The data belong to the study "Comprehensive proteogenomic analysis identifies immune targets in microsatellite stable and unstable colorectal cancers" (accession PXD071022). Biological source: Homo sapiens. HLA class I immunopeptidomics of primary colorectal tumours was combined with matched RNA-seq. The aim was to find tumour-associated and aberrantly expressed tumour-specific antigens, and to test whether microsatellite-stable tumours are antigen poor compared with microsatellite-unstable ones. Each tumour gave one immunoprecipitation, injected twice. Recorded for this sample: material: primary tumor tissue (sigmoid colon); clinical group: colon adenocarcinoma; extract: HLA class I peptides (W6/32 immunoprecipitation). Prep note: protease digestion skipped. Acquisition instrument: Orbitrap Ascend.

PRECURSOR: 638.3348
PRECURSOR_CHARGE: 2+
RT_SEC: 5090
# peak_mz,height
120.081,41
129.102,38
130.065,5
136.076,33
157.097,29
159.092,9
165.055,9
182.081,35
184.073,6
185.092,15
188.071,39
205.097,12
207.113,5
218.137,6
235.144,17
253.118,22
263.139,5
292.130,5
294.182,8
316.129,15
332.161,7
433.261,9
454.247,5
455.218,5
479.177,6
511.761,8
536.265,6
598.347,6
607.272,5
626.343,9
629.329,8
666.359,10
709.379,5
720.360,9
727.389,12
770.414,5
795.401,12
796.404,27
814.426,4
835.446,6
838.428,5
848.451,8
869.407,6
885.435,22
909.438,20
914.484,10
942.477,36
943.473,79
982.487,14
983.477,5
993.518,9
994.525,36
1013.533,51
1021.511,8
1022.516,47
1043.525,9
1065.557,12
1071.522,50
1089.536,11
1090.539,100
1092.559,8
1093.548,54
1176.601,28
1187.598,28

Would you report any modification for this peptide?
Nope.

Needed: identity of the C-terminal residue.
That is phenylalanine (F).

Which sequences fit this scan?
VYKDSFELKF - 99%

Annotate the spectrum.
mz,ion
120.081,immonium F
136.076,immonium Y
235.144,a2
263.139,b2
294.182,y2
479.177,internal DSFE
629.329,precursor-H2O++
666.359,y5-NH3
770.414,y6
869.407,b7
885.435,y7
982.487,b8
1013.533,y8
1092.559,b9-H2O
1093.548,b9-NH3
1176.601,y9
Probable second peptide in the scan: SPFFERSGLAY, 2+, precursor 637.32. Ions: y1 182.081, b2 185.092, y2 253.118, b3 332.161, y7 795.401, b9 1021.511, y9 1089.536